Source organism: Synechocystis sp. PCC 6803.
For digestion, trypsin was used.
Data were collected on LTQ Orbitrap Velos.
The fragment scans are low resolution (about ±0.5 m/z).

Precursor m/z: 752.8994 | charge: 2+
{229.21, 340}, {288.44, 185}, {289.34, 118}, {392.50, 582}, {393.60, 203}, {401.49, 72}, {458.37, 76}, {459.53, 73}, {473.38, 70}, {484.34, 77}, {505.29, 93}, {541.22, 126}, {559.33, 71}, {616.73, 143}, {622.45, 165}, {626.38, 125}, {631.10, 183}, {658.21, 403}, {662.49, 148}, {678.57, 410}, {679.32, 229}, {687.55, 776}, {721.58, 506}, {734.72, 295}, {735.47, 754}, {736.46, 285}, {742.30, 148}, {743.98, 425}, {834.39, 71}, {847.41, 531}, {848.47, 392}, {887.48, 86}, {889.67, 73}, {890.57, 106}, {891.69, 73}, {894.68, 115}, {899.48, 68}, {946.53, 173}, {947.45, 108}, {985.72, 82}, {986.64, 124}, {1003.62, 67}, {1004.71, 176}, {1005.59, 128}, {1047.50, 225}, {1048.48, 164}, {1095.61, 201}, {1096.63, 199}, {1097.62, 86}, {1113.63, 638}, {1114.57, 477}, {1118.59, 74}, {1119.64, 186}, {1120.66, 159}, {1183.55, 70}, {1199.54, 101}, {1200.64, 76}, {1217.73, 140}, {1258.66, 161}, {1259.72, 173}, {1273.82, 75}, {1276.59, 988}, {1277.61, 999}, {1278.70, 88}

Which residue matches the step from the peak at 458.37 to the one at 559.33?
The two peaks differ by 100.96; this matches threonine (T), residue mass 101.05.

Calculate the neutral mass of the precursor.
1503.784 Da, obtained as 2 × (m/z − 1.00728).

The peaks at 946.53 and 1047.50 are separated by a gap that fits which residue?
That is a gap of 100.97, so it matches threonine (T) (residue mass 101.05).

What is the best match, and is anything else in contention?
ENTLTVNDLIYPL
Confidence in the match: 99%

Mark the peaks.
1277.61 is b11+ isotope, 1276.59 is b11+, 1113.63 is b10+, 847.41 is y7+, 1114.57 is b10+ isotope, 743.98 is precursor-H2O++, 658.21 is b6+, 229.21 is y2+, 1047.50 is y9+, 1095.61 is b10-H2O+, 1259.72 is b11-NH3+, 946.53 is y8+, 1048.48 is y9+ isotope, 1258.66 is b11-H2O+, 541.22 is b5-H2O+, 947.45 is y8+ isotope, 505.29 is y4+, 887.48 is b8+, 458.37 is b4+, 559.33 is b5+

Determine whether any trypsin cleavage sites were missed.
Missed cleavages: none.

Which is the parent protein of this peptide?
Delta-aminolevulinic acid dehydratase (hemB, P77969), residues 22 to 34.

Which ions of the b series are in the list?
b4, b5, b6, b8, b10 and b11.